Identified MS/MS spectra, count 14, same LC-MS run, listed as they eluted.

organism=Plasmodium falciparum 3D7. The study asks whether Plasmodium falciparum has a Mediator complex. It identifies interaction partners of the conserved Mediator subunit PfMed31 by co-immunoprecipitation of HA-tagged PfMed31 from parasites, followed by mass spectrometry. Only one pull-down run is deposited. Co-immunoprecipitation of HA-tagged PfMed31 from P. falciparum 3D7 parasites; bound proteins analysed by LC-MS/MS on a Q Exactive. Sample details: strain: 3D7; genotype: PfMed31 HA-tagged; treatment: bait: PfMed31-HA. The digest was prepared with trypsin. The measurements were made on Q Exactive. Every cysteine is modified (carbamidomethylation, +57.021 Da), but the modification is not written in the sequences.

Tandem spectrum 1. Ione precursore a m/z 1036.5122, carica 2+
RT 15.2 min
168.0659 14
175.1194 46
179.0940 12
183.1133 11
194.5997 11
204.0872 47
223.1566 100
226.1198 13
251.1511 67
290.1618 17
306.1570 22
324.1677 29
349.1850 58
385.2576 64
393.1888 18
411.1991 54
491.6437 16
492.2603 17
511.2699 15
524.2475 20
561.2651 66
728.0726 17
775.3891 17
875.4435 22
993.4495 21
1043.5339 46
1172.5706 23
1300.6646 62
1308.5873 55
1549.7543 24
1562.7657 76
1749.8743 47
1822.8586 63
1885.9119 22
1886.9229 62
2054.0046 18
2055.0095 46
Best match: SVHSVFDKEHTYQEPLR 99%
Molecular formula: C92H138N26O29 | Theoretical neutral mass: 2071.0123 Da | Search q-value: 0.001 | Taxon: Plasmodium falciparum
Ion assignments:
* 175.1194 = y1
* 306.1570 = b3-18
* 324.1677 = b3
* 385.2576 = y3
* 393.1888 = b4-18
* 411.1991 = b4
* 492.2603 = b5-18
* 1043.5339 = y8
* 1172.5706 = y9
* 1300.6646 = y10
* 1562.7657 = y12
* 1885.9119 = y15

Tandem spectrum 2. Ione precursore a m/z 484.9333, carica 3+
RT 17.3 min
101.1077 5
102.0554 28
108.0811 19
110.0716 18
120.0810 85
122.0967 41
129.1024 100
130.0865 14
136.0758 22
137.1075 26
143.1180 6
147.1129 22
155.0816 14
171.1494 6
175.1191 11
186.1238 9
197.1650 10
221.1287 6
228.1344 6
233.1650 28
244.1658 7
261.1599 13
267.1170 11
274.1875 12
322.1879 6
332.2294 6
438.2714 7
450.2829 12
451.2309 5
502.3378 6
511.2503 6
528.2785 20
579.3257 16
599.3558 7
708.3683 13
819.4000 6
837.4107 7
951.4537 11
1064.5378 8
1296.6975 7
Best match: KLFLNEEEFRK 99%
Molecular formula: C67H105N17O19 | Theoretical neutral mass: 1451.7773 Da | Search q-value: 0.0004 | Taxon: Plasmodium falciparum
Ion assignments:
* 101.1077 = a1
* 102.0554 = Imm-E
* 120.0810 = Imm-F
* 129.1024 = y1-18
* 130.0865 = y1-17
* 147.1129 = y1
* 186.1238 = b3-18^2
* 450.2829 = y3
* 502.3378 = b4
* 579.3257 = y4
* 599.3558 = b5-17
* 708.3683 = y5
* 819.4000 = y6-18
* 837.4107 = y6
* 951.4537 = y7
* 1064.5378 = y8

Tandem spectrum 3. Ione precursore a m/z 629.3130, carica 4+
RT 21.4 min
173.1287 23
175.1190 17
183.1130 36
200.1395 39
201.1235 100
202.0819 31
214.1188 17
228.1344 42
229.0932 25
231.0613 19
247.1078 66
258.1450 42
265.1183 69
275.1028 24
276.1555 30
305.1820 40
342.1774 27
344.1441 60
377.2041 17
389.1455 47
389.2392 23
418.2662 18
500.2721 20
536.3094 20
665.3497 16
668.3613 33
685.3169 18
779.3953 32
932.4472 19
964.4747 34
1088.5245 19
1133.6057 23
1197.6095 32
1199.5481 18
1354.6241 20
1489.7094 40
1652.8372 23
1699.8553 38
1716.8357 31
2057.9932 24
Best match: IDDINNLNIYEHKETM[+15.9949]HLSAK 90%
Molecular formula: C108H172N30O37S | Theoretical neutral mass: 2513.2220 Da | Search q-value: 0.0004 | Taxon: Plasmodium falciparum
Ion assignments:
* 200.1395 = y2-18
* 201.1235 = a2
* 305.1820 = y3
* 342.1774 = INN internal
* 344.1441 = b3
* 418.2662 = y4
* 685.3169 = b6
* 932.4472 = y8
* 1133.6057 = y10-64
* 1197.6095 = y10
* 1489.7094 = y12
* 1652.8372 = y14-64
* 1716.8357 = y14
* 2057.9932 = y17

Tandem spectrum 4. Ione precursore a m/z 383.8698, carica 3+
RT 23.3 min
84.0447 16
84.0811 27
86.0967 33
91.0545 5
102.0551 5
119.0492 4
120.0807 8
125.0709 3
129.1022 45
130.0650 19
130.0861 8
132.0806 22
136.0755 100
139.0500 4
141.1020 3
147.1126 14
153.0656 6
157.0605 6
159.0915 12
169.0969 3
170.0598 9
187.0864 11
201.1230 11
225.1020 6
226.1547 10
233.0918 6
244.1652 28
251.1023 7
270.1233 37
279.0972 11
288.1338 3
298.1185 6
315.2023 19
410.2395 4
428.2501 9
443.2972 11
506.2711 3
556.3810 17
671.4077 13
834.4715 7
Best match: EWYDLKAPK 99%
Molecular formula: C55H80N12O15 | Theoretical neutral mass: 1148.5866 Da | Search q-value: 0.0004 | Taxon: Plasmodium falciparum
Ion assignments:
* 84.0447 = Imm-E-18
* 84.0811 = Imm-K-17
* 86.0967 = Imm-L/I
* 102.0551 = a1
* 129.1022 = y1-18
* 130.0861 = y1-17
* 136.0755 = Imm-Y
* 141.1020 = AP-28 internal
* 147.1126 = y1
* 159.0915 = Imm-W
* 169.0969 = AP internal
* 226.1547 = y2-18
* 244.1652 = y2
* 251.1023 = YD-28 internal
* 279.0972 = YD internal
* 288.1338 = a2
* 298.1185 = b2-18
* 315.2023 = y3
* 428.2501 = DLKA internal
* 443.2972 = y4
* 556.3810 = y5
* 671.4077 = y6
* 834.4715 = y7

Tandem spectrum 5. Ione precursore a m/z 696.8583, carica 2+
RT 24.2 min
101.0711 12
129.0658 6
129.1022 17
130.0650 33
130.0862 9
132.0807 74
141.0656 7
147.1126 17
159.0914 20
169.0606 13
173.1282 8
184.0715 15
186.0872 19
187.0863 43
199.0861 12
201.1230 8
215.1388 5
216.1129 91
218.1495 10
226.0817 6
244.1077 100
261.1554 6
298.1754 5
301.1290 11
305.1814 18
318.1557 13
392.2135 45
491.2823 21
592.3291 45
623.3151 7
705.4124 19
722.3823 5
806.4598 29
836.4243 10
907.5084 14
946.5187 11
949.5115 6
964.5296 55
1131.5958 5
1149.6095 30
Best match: LSNELNVNTFNK 90%
Molecular formula: C60H97N17O21 | Theoretical neutral mass: 1391.7045 Da | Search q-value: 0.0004 | Taxon: Plasmodium falciparum
Ion assignments:
* 129.1022 = y1-18
* 130.0862 = y1-17
* 147.1126 = y1
* 173.1282 = a2
* 201.1230 = b2
* 261.1554 = y2
* 623.3151 = y5
* 722.3823 = y6
* 836.4243 = y7
* 949.5115 = y8

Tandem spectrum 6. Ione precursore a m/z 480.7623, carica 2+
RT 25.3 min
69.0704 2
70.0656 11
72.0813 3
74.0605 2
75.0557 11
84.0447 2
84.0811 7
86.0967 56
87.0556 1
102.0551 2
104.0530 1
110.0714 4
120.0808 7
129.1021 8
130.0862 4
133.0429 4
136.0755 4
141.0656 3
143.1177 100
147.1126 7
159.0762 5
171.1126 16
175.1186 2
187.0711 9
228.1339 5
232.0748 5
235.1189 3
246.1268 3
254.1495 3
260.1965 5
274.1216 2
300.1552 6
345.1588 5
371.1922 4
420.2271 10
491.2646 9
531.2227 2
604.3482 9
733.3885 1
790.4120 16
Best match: GIGELACLK 99%
Molecular formula: C41H73N11O13S | Theoretical neutral mass: 959.5110 Da | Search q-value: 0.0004 | Taxon: Plasmodium falciparum
Ion assignments:
* 84.0447 = Imm-E-18
* 84.0811 = Imm-K-17
* 86.0967 = Imm-L/I
* 102.0551 = Imm-E
* 129.1021 = y1-18
* 130.0862 = y1-17
* 133.0429 = Imm-C(cam)
* 143.1177 = a2
* 147.1126 = y1
* 159.0762 = GE-28 internal
* 171.1126 = b2
* 187.0711 = GE internal
* 228.1339 = b3
* 232.0748 = AC internal
* 246.1268 = CL-28 internal
* 260.1965 = y2
* 274.1216 = CL internal
* 300.1552 = IGE internal
* 345.1588 = LAC internal
* 371.1922 = GELA internal
* 420.2271 = y3
* 491.2646 = y4
* 604.3482 = y5
* 733.3885 = y6
* 790.4120 = y7

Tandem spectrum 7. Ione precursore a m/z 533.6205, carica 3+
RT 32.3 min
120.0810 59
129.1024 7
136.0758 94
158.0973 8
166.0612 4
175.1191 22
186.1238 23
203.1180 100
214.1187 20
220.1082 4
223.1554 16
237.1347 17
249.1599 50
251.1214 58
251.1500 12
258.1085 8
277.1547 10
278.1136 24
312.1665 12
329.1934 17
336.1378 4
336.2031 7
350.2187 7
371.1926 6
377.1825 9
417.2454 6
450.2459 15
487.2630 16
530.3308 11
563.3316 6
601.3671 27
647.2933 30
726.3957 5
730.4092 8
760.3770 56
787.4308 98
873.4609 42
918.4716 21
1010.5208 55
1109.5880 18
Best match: LYNVVHILCGTPGR 99%
Molecular formula: C71H115N21O19S | Theoretical neutral mass: 1597.8399 Da | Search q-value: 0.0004 | Taxon: Plasmodium falciparum
Ion assignments:
* 136.0758 = Imm-Y
* 175.1191 = y1
* 186.1238 = NV-28 internal
* 214.1187 = NV internal
* 223.1554 = HI-28 internal
* 237.1347 = VH internal
* 249.1599 = a2
* 251.1500 = HI internal
* 277.1547 = b2
* 278.1136 = YN internal
* 312.1665 = y3-17
* 329.1934 = y3
* 336.2031 = VVH internal
* 350.2187 = VHI internal
* 377.1825 = YNV internal
* 450.2459 = NVVH internal
* 487.2630 = y5
* 647.2933 = y6
* 726.3957 = b6
* 760.3770 = y7
* 873.4609 = y8
* 1010.5208 = y9
* 1109.5880 = y10

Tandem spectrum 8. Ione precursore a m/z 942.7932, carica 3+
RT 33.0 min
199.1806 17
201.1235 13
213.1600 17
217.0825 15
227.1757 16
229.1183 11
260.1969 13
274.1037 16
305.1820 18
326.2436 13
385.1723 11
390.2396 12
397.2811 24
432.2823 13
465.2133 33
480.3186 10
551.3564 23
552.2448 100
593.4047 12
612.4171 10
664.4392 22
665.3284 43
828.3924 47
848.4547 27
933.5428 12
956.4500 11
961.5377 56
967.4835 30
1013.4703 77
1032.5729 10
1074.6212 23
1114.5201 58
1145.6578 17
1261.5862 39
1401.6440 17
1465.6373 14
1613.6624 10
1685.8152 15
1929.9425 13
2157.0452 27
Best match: YGKKEELIIASEGM[+15.9949]FTGQYISCGTK 99%
Molecular formula: C124H196N30O41S2 | Theoretical neutral mass: 2825.3616 Da | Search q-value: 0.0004 | Taxon: Plasmodium falciparum
Ion assignments:
* 199.1806 = LI-28 internal
* 201.1235 = IS internal
* 217.0825 = SE internal
* 227.1757 = LI internal
* 274.1037 = SEG internal
* 305.1820 = y3
* 465.2133 = y4
* 552.2448 = y5
* 665.3284 = y6
* 828.3924 = y7
* 848.4547 = b7
* 933.5428 = a8
* 956.4500 = y8
* 961.5377 = b8
* 1013.4703 = y9
* 1074.6212 = b9
* 1114.5201 = y10
* 1145.6578 = b10
* 1261.5862 = y11
* 1401.6440 = y13-64
* 1465.6373 = y13
* 2157.0452 = y20-64

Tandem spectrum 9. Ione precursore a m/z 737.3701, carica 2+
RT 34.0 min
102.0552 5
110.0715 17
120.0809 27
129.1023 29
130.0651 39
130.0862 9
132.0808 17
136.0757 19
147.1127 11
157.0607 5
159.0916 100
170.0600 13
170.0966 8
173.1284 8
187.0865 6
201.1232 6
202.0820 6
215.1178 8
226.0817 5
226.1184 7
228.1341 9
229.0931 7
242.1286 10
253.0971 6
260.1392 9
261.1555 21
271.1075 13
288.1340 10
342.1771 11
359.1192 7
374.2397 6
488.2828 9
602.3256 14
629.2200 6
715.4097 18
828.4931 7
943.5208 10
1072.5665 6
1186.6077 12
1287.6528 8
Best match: WTNEDILNNINK 99%
Molecular formula: C64H100N18O22 | Theoretical neutral mass: 1472.7260 Da | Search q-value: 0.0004 | Taxon: Plasmodium falciparum
Ion assignments:
* 102.0552 = Imm-E
* 129.1023 = y1-18
* 130.0862 = y1-17
* 147.1127 = y1
* 159.0916 = Imm-W
* 228.1341 = LN internal
* 229.0931 = NN internal
* 260.1392 = a2
* 261.1555 = y2
* 288.1340 = b2
* 342.1771 = LNN internal
* 359.1192 = NED internal
* 374.2397 = y3
* 488.2828 = y4
* 602.3256 = y5
* 629.2200 = b5-17
* 715.4097 = y6
* 828.4931 = y7
* 943.5208 = y8
* 1072.5665 = y9
* 1186.6077 = y10
* 1287.6528 = y11

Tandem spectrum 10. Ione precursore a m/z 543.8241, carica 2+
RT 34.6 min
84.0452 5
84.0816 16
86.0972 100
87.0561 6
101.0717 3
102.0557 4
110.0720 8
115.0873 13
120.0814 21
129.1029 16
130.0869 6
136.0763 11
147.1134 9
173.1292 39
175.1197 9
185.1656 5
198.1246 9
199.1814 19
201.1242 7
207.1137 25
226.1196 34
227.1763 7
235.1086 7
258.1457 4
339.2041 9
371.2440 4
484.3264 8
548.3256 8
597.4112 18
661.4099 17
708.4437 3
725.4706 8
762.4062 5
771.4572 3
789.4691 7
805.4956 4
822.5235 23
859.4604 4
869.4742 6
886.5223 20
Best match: SLPQLILM[+15.9949]R 90%
Molecular formula: C48H87N13O13S | Theoretical neutral mass: 1085.6267 Da | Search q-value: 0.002 | Taxon: Plasmodium falciparum
Ion assignments:
* 84.0452 = Imm-Q-17
* 86.0972 = Imm-L/I
* 101.0717 = Imm-Q
* 173.1292 = a2
* 175.1197 = y1
* 198.1246 = PQ-28 internal
* 199.1814 = LI-28 internal
* 201.1242 = b2
* 226.1196 = PQ internal
* 227.1763 = LI internal
* 339.2041 = LPQ internal
* 371.2440 = y3-64
* 484.3264 = y4-64
* 548.3256 = y4
* 597.4112 = y5-64
* 661.4099 = y5
* 725.4706 = y6-64
* 789.4691 = y6
* 822.5235 = y7-64
* 886.5223 = y7

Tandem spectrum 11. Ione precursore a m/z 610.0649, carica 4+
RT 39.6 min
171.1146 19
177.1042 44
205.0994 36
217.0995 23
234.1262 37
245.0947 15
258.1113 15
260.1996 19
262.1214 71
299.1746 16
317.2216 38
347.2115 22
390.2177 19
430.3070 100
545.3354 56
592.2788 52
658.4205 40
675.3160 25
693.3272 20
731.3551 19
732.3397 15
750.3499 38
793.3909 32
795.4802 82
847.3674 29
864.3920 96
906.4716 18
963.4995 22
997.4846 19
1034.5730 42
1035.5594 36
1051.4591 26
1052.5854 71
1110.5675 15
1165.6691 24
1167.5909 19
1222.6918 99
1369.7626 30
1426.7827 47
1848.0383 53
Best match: KNFSDTGNFGFGIQEHIDLGIK 90%
Molecular formula: C110H165N29O34 | Theoretical neutral mass: 2436.2074 Da | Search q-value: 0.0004 | Taxon: Plasmodium falciparum
Ion assignments:
* 171.1146 = GI internal
* 177.1042 = FG-28 internal
* 205.0994 = FG internal
* 234.1262 = NF-28 internal
* 258.1113 = QE internal
* 260.1996 = y2
* 262.1214 = NF internal
* 299.1746 = GIQ internal
* 317.2216 = y3
* 390.2177 = b3
* 430.3070 = y4
* 545.3354 = y5
* 592.2788 = b5
* 658.4205 = y6
* 675.3160 = b6-18
* 693.3272 = b6
* 732.3397 = b7-18
* 750.3499 = b7
* 795.4802 = y7
* 847.3674 = b8-17
* 864.3920 = b8
* 1034.5730 = y9-18
* 1035.5594 = y9-17
* 1051.4591 = b10-17
* 1052.5854 = y9
* 1165.6691 = y10
* 1222.6918 = y11
* 1369.7626 = y12
* 1426.7827 = y13

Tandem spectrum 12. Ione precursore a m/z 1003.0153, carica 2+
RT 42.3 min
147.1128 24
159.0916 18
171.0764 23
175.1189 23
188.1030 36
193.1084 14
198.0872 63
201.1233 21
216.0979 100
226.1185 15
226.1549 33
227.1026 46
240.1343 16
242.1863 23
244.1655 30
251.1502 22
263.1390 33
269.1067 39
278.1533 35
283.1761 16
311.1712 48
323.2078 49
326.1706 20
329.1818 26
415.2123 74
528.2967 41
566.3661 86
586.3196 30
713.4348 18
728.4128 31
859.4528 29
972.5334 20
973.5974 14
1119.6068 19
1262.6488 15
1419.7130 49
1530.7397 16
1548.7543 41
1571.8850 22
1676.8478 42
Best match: NTIKEGNEFLMSILHMK 99%
Molecular formula: C88H145N23O26S2 | Theoretical neutral mass: 2004.0173 Da | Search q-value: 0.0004 | Taxon: Plasmodium falciparum
Ion assignments:
* 147.1128 = y1
* 188.1030 = a2
* 198.0872 = b2-18
* 201.1233 = SI internal
* 216.0979 = b2
* 242.1863 = IK internal
* 251.1502 = LH internal
* 269.1067 = HM internal
* 278.1533 = y2
* 311.1712 = b3-18
* 329.1818 = b3
* 415.2123 = y3
* 528.2967 = y4
* 586.3196 = b5
* 728.4128 = y6
* 859.4528 = y7
* 972.5334 = y8
* 1119.6068 = y9
* 1419.7130 = y12
* 1530.7397 = y13-18
* 1548.7543 = y13
* 1676.8478 = y14

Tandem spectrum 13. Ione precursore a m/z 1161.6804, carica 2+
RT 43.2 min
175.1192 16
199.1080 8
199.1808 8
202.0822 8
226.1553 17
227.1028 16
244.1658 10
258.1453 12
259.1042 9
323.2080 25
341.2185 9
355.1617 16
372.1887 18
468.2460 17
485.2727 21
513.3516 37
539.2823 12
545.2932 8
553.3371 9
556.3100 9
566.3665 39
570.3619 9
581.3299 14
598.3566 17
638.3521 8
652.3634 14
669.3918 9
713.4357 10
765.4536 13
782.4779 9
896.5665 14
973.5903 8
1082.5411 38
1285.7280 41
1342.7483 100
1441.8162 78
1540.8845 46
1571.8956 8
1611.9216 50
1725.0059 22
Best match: ILNSGLLAVVGPYEINGVPLKR 99%
Molecular formula: C107H180N28O29 | Theoretical neutral mass: 2321.3471 Da | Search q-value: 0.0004 | Taxon: Plasmodium falciparum
Ion assignments:
* 175.1192 = y1
* 199.1808 = a2
* 202.0822 = NS internal
* 258.1453 = SGL internal
* 259.1042 = NSG internal
* 323.2080 = b3-18
* 341.2185 = b3
* 372.1887 = LNSG internal
* 468.2460 = b5-17
* 485.2727 = b5
* 513.3516 = y4
* 570.3619 = a6
* 581.3299 = b6-17
* 598.3566 = b6
* 765.4536 = b8-17
* 782.4779 = b8
* 896.5665 = y8
* 1285.7280 = y11
* 1342.7483 = y12
* 1441.8162 = y13
* 1540.8845 = y14
* 1611.9216 = y15
* 1725.0059 = y16

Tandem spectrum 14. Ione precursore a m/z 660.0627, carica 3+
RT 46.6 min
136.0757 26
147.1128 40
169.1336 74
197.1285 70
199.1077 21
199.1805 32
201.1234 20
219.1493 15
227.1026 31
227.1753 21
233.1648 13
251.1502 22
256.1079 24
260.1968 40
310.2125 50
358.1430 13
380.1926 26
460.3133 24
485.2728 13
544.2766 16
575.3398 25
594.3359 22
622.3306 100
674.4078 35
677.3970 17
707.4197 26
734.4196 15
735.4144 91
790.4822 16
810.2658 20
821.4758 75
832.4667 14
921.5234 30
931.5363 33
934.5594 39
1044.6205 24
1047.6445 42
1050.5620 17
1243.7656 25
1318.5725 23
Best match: NKEIHIPVLIFVDSIIK 99%
Molecular formula: C94H156N22O24 | Theoretical neutral mass: 1977.1663 Da | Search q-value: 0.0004 | Taxon: Plasmodium falciparum
Ion assignments:
* 147.1128 = y1
* 169.1336 = PV-28 internal
* 197.1285 = PV internal
* 199.1805 = LI-28 internal
* 201.1234 = SI internal
* 227.1753 = LI internal
* 251.1502 = IH internal
* 260.1968 = y2
* 310.2125 = IPV internal
* 380.1926 = EIH internal
* 460.3133 = y4
* 485.2728 = b4
* 575.3398 = y5
* 594.3359 = a5
* 622.3306 = b5
* 674.4078 = y6
* 707.4197 = a6
* 735.4144 = b6
* 821.4758 = y7
* 832.4667 = b7
* 931.5363 = b8
* 934.5594 = y8
* 1044.6205 = b9
* 1047.6445 = y9
* 1243.7656 = y11